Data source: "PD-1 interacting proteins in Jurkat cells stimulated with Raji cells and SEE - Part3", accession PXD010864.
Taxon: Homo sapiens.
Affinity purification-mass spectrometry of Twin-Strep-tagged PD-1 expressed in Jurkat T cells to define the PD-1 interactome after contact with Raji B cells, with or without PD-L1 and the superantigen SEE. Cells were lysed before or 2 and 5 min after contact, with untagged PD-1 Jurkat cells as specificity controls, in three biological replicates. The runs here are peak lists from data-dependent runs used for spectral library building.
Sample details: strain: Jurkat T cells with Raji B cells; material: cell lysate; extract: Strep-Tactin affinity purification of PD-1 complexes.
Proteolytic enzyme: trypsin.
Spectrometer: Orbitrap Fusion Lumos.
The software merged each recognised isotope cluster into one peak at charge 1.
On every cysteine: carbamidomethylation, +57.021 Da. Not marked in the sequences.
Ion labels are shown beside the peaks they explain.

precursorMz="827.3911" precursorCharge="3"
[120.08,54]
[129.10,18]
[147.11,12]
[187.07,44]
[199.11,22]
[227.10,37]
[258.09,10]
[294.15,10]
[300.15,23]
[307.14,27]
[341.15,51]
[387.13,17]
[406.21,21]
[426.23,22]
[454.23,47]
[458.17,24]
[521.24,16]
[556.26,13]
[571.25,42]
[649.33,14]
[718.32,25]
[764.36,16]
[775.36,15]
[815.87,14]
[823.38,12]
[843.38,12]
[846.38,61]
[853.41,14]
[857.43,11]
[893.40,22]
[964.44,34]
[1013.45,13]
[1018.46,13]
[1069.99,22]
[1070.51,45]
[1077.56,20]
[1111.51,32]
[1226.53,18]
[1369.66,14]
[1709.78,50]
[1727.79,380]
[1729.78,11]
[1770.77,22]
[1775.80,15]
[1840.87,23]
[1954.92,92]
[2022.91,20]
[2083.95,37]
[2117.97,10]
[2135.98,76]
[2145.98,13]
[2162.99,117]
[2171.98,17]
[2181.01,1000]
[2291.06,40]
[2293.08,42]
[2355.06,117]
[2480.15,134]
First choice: no peptide assigned
Precursor neutral mass: 2479.151 Da